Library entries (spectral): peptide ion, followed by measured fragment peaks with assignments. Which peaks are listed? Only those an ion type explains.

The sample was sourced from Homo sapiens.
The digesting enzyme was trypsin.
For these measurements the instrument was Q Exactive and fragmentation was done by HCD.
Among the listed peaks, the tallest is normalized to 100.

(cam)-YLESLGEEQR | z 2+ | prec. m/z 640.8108
> 136.076/28 [imm. Y]
> 143.118/5 [internal LG-CO]
> 171.113/2 [internal LG]
> 175.119/10 [y1]
> 193.097/100 [a1]
> 303.178/11 [y2]
> 306.181/88 [a2]
> 334.176/14 [b2]
> 432.220/4 [y3]
> 463.220/7 [b3]
> 532.241/5 [b4-H2O]
> 550.248/2 [b4]
> 561.262/3 [y4]
> 618.284/25 [y5]
> 731.368/9 [y6]
> 818.399/30 [y7]
> 929.435/11 [y8-H2O]
> 947.442/64 [y8]
> 1060.527/17 [y9]
Match confidence: high, 85%